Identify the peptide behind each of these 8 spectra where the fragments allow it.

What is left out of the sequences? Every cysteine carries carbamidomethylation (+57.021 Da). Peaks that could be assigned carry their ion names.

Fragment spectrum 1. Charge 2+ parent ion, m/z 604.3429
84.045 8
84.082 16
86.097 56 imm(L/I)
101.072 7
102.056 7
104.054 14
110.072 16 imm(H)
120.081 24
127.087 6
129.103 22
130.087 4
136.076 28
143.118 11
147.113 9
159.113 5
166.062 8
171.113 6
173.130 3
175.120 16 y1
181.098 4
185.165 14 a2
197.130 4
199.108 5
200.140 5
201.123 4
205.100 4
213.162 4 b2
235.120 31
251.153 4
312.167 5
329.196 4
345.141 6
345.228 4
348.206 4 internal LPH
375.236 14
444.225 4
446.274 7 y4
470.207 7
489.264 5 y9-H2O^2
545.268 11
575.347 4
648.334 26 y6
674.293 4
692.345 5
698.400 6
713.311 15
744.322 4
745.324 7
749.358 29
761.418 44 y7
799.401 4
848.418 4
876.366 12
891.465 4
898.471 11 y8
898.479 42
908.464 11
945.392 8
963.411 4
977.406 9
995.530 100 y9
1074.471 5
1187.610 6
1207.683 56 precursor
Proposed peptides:
  VLPHLSDLTGR (confidence 99%)
Residues whose order the peaks leave open: V1-L2, S6-D7, L8-G10

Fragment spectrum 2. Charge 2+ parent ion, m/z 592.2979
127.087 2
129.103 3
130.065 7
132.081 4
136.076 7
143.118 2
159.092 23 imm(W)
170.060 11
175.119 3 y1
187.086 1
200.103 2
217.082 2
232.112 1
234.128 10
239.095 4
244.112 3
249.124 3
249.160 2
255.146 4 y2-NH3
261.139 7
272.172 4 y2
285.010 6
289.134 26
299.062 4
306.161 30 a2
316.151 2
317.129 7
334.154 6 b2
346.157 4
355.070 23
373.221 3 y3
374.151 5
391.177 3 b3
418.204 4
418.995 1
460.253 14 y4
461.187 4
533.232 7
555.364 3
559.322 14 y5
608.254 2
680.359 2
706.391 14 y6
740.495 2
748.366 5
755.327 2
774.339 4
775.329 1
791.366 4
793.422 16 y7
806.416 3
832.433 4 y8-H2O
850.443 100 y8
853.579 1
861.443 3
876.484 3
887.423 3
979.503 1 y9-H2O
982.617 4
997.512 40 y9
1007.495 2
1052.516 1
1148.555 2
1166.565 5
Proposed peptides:
  WFGSFVSTPR (confidence 99%)
Residues whose order the peaks leave open: none

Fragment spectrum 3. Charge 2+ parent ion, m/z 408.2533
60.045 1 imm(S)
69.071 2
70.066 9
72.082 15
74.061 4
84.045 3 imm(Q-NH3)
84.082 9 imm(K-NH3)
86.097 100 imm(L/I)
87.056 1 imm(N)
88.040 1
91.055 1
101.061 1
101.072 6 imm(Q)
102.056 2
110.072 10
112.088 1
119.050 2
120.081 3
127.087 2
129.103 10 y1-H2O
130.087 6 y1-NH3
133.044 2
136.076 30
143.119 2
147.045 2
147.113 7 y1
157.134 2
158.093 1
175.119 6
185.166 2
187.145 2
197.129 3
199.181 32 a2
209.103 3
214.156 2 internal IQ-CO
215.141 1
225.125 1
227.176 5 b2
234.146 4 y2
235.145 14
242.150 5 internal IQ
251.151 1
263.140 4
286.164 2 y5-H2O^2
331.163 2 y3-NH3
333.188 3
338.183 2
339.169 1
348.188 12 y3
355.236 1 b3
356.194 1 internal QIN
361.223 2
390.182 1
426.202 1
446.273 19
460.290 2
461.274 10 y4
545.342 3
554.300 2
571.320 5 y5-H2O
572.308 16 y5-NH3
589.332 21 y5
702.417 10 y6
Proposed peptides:
  LIQINSK (confidence 50%)
  IIQINSK (confidence 50%)

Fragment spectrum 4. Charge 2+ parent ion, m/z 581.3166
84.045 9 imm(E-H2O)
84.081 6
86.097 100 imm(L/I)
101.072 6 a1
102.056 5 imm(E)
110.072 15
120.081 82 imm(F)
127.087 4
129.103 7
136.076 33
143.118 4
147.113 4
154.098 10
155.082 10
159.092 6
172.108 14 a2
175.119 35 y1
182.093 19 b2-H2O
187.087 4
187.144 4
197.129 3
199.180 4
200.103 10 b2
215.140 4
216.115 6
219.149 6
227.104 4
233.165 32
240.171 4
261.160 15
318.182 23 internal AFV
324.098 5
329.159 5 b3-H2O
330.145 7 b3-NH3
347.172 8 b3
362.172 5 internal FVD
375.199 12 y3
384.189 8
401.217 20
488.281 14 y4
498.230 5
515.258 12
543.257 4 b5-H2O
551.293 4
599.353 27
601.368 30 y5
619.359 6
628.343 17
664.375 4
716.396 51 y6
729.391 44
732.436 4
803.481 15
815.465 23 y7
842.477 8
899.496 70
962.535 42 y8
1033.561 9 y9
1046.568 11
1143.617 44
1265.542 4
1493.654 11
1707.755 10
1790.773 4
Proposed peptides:
  QAFVDLLAER (confidence 99%)
Residues whose order the peaks leave open: A8-E9

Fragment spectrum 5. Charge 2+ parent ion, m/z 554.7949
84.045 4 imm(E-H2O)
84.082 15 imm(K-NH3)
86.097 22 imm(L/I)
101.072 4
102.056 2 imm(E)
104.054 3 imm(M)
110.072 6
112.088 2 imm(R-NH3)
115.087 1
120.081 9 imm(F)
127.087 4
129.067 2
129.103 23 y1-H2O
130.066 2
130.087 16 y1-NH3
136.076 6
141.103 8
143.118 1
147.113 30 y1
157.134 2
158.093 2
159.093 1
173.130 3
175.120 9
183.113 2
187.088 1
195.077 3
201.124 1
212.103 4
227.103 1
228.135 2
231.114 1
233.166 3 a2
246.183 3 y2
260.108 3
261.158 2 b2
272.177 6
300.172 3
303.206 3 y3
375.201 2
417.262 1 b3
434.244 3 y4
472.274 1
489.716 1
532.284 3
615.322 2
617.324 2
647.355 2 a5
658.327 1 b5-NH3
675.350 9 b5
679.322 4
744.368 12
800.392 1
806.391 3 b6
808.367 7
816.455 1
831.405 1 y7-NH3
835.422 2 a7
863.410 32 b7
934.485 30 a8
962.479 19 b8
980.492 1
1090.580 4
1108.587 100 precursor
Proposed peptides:
  FLREEMGVK (confidence 99%)
Residues whose order the peaks leave open: F1-L2

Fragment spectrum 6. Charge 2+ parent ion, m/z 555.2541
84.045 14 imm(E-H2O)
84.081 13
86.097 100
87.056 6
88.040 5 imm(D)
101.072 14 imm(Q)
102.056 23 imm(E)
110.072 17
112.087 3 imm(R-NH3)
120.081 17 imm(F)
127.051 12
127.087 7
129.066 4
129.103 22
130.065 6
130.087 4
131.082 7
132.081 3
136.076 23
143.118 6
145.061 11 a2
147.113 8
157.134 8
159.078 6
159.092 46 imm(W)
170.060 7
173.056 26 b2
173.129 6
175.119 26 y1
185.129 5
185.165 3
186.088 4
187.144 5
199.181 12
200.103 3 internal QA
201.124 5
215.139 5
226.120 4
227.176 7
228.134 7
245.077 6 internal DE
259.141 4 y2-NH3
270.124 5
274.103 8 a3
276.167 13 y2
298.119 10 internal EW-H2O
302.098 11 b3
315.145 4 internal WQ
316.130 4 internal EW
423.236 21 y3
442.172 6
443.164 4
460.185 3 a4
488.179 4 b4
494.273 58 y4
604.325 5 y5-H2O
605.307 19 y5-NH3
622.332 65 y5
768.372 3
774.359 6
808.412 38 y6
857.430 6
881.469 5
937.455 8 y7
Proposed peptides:
  GDEWQAFTR (confidence 99%)
Residues whose order the peaks leave open: G1-D2

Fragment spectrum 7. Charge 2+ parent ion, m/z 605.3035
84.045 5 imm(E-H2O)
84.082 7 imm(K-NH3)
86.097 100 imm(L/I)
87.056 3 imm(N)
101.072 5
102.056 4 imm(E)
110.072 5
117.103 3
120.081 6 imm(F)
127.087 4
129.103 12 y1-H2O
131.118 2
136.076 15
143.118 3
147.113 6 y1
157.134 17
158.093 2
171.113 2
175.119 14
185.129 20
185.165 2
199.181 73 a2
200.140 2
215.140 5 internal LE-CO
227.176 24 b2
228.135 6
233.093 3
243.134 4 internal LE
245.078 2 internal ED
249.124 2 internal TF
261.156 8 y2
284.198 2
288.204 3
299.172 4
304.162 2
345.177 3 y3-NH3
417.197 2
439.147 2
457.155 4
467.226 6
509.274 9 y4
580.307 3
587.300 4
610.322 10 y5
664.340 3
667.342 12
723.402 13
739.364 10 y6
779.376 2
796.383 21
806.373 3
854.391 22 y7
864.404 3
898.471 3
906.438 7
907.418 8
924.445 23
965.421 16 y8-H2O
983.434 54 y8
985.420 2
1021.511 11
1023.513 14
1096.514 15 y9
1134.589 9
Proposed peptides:
  LLEDETFTNK (confidence 99%)
Residues whose order the peaks leave open: F7-T8

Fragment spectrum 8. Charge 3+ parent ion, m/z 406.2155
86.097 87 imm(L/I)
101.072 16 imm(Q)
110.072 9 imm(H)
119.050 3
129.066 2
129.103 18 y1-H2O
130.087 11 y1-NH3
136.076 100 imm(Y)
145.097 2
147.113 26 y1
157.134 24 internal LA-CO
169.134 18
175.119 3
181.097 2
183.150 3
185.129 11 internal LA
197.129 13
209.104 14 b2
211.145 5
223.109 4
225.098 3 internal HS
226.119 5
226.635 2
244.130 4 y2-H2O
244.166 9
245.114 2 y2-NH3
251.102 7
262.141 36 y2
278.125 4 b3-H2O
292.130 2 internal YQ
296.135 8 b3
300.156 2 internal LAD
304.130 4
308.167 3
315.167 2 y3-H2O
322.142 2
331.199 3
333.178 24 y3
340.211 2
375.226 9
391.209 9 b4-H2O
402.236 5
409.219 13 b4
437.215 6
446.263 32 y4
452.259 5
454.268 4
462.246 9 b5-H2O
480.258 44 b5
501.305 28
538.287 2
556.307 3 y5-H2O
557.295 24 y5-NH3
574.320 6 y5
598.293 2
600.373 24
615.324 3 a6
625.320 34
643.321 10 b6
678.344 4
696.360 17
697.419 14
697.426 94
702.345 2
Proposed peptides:
  AHSLAYQLADK (confidence 99%)
Residues whose order the peaks leave open: A1-H2

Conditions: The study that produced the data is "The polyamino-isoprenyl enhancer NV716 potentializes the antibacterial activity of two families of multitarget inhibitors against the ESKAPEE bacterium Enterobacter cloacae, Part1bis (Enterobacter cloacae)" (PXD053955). This sample is of Enterobacter cloacae origin. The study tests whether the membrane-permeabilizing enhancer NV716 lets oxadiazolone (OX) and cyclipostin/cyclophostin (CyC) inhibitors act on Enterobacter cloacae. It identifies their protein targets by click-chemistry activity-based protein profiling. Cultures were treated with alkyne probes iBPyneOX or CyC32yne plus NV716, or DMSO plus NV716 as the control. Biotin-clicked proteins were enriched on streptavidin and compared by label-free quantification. Proteolysis was carried out with trypsin. Mass spectrometer used: Q Exactive Plus. Processing: isotope clusters collapsed and converted to charge 1; other peaks left as measured.